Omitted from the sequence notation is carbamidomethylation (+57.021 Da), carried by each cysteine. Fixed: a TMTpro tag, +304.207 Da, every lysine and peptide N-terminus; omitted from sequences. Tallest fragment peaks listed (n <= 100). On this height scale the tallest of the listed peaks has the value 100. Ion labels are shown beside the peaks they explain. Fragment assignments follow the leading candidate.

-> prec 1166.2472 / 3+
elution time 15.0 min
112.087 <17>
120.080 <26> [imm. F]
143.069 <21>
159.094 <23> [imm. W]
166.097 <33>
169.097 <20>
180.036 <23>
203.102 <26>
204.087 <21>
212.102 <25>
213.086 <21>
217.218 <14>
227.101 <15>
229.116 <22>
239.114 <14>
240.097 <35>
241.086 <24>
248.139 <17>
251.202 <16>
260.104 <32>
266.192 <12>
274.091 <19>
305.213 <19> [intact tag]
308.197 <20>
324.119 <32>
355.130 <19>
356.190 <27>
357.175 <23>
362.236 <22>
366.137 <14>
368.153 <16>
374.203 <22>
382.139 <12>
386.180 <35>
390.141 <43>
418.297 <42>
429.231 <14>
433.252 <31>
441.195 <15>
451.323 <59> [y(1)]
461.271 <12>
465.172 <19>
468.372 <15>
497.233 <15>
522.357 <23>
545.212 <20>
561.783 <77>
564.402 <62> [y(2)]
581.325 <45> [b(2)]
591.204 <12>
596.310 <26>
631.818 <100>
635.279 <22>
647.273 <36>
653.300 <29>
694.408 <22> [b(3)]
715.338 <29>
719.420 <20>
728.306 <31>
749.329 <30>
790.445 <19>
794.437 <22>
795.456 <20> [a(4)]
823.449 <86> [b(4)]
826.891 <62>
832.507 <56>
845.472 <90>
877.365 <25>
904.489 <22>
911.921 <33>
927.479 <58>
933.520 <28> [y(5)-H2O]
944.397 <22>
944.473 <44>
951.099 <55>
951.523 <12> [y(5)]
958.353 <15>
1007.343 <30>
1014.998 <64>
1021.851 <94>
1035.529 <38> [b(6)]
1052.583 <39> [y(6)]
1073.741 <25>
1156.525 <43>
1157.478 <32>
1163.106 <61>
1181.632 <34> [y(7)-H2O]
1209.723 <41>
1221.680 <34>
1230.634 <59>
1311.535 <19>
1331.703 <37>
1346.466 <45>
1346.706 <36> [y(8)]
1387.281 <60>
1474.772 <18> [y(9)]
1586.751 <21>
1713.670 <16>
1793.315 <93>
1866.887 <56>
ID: EFLEPDSWETLDQQQFFTEEELK
How sure: 0.90
PTMs: only the fixed ones
Monoisotopic mass: 3495.7219 Da
Precursor error: -0.6 ppm
Matched intensity: 17%
Protein match: Nucleobindin-2 (NUCB2, P80303)
Position in protein: 326-348
Protein's organism: Homo sapiens
Measured neutral mass: 3495.720 Da

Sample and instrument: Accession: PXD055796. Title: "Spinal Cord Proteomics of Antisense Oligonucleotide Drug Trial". The sample was prepared from Homo sapiens. The sample: run type: fraction series; material: spinal cord tissue; extract: high-pH reversed-phase peptide fraction; fraction: 55. Proteins were cut into peptides with trypsin. The fragmentation method was HCD, and the measurements were made on Orbitrap Astral.